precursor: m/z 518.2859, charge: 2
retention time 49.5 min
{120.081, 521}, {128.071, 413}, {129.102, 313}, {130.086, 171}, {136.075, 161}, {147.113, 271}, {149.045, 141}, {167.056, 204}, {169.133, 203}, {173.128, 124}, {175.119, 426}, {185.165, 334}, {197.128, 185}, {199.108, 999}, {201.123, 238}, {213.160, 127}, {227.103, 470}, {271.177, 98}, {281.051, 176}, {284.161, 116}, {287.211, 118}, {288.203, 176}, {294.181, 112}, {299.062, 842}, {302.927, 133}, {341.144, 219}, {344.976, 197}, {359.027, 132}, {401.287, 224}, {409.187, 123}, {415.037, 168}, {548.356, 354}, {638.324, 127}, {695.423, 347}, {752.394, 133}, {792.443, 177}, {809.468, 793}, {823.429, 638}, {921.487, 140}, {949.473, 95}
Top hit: [Delta:H(2)C(2)]-AENFFILR - fairly confident
PTMs: an acetaldehyde adduct on the N-terminus
Calculated monoisotopic mass: 1034.5549 Da
Mass error: +2.2 ppm
Intensity explained: 46%
Bonds covered: 6 of 7
Organism: Homo sapiens
Precursor neutral mass: 1034.557 Da
Marked peaks:
{120.081, 521} (immonium F), {128.071, 413} (n/a), {129.102, 313} (n/a), {130.086, 171} (n/a), {136.075, 161} (n/a), {147.113, 271} (n/a), {149.045, 141} (n/a), {167.056, 204} (n/a), {169.133, 203} (n/a), {173.128, 124} (n/a), {175.119, 426} (y_1), {185.165, 334} (n/a), {197.128, 185} (n/a), {199.108, 999} (a_2), {201.123, 238} (n/a), {213.160, 127} (n/a), {227.103, 470} (b_2), {271.177, 98} (y_2-NH3), {281.051, 176} (n/a), {284.161, 116} (n/a), {287.211, 118} (n/a), {288.203, 176} (y_2), {294.181, 112} (n/a), {299.062, 842} (n/a), {302.927, 133} (n/a), {341.144, 219} (b_3), {344.976, 197} (n/a), {359.027, 132} (n/a), {401.287, 224} (y_3), {409.187, 123} (internal-NFF), {415.037, 168} (n/a), {548.356, 354} (y_4), {638.324, 127} (n/a), {695.423, 347} (y_5), {752.394, 133} (n/a), {792.443, 177} (y_6-NH3), {809.468, 793} (y_6), {823.429, 638} (n/a), {921.487, 140} (y_7-NH3), {949.473, 95} (n/a)

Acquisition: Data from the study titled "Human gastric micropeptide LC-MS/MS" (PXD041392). In terms of species, the sample is from Homo sapiens. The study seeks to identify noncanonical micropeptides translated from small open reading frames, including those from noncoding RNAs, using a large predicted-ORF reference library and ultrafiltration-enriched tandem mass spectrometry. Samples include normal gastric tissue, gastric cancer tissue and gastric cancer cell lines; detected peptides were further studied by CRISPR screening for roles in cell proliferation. Recorded for this sample: extract: 3-10 kDa ultrafiltration fraction. Digestion: trypsin. Instrument used: Orbitrap Fusion Lumos. Fragmentation used: HCD.